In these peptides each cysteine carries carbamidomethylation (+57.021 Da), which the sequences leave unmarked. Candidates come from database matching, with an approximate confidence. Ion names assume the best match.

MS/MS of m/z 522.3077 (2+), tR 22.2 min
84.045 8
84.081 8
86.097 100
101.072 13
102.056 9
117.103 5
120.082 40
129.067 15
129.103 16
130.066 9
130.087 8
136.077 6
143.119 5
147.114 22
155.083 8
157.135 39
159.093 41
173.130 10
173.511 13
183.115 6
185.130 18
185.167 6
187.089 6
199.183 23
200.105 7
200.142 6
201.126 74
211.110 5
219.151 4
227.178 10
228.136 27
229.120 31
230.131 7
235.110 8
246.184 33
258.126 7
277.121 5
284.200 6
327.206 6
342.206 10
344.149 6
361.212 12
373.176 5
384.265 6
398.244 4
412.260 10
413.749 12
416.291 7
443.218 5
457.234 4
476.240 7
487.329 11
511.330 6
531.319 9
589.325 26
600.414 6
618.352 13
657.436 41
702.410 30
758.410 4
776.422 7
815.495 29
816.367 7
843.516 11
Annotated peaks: 84.081 = K-NH3 immonium, 86.097 = L/I immonium, 129.103 = y1-H2O, 130.087 = y1-NH3, 147.114 = y1, 199.183 = int II-CO, 201.126 = a2, 211.110 = b2-H2O, 227.178 = int II, 229.120 = b2, 246.184 = y2, 342.206 = b3, 344.149 = int LDD, 361.212 = y3, 443.218 = int LDDV, 457.234 = int ILDD, 476.240 = y4, 589.325 = y5, 702.410 = y6, 815.495 = y7
Rank 1: DIIILDDVK
Estimated probability: 99%
Mods: none | Mass error: +9.4 ppm | Bond coverage: 7 of 8 | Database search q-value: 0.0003 | From protein: Protein LSM12 (LSM12, P38828) | Position in protein: 135-143 | Protein's organism: Saccharomyces cerevisiae | Neutral mass: 1042.601 Da | Order taken from the database: D1-I2

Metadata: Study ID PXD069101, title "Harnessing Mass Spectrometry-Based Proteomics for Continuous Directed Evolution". The sample comes from Saccharomyces cerevisiae. Conditions of this sample: method: nano C18 LC, Orbitrap Fusion DDA, label-free. Enzymatic digestion was performed using trypsin. Peptide fragmentation: HCD.